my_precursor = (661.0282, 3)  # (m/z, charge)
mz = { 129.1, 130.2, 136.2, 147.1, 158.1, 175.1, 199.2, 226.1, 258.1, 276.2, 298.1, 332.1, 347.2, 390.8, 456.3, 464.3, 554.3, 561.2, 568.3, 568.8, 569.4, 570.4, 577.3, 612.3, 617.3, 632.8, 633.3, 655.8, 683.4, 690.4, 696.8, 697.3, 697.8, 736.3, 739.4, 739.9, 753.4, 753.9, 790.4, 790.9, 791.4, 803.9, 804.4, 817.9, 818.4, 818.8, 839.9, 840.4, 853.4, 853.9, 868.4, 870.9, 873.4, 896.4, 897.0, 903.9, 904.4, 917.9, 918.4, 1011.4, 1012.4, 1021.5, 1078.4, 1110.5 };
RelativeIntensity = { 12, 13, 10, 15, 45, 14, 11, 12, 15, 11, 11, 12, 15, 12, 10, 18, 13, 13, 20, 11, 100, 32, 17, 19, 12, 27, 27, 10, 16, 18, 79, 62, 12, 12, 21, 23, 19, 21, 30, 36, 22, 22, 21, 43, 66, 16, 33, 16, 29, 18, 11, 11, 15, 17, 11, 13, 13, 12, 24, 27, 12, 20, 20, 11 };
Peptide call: RAGLRPEEILEQIEAEK 0.99
Elemental formula: C85H145N25O29 | Theoretical neutral mass: 1980.0640 Da | Error: -0.6 ppm | Explained intensity: 33% | Protein's organism: Trichodesmium erythraeum
Interpreted peaks: 129.1 a1 or y1-18, 147.1 y1, 258.1 y2-18, 276.2 y2, 347.2 y3, 390.8 b7^2, 554.3 b5, 568.3 b10^2, 569.4 b15^3, 632.8 b11^2, 696.8 b12^2, 753.9 b13^2, 818.4 b14^2, 853.4 b15^2, 918.4 b16^2

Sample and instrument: Sample species: Trichodesmium erythraeum IMS101. The digestion used trypsin. Spectra from Orbitrap Fusion. Fragment tolerance: 0.5 m/z.